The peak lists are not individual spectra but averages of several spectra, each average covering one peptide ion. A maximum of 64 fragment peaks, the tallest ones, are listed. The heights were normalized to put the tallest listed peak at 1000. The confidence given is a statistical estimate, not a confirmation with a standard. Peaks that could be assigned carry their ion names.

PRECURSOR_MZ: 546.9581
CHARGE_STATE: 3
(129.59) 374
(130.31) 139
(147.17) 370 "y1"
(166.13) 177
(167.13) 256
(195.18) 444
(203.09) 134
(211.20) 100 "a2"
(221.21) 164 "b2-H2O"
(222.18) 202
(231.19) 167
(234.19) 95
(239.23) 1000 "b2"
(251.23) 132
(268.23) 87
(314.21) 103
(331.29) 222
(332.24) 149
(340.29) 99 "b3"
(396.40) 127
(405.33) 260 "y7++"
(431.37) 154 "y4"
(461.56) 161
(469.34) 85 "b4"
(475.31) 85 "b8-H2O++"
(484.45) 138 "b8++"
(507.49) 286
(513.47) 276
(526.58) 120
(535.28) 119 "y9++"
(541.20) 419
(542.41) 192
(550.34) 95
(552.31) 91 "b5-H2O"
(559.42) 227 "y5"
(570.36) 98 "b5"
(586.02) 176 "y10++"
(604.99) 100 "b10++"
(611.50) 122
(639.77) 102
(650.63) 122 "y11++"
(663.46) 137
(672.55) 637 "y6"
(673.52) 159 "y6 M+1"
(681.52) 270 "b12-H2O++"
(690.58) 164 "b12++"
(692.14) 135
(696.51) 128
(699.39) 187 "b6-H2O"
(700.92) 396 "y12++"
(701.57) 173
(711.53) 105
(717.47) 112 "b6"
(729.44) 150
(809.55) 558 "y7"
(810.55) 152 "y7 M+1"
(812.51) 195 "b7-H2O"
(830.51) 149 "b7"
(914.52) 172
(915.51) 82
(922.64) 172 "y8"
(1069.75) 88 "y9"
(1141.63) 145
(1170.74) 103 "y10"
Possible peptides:
#1 THTETFLHLQNGIK - secure, 99%
Elemental formula: C73H115N21O22 | Calculated monoisotopic mass: 1637.8526 Da | Intensity explained: 54% | Cleavages seen: 11 of 13

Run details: Organism: Zea mays. Fragmented using HCD. Fragment m/z values are accurate only to about 0.5.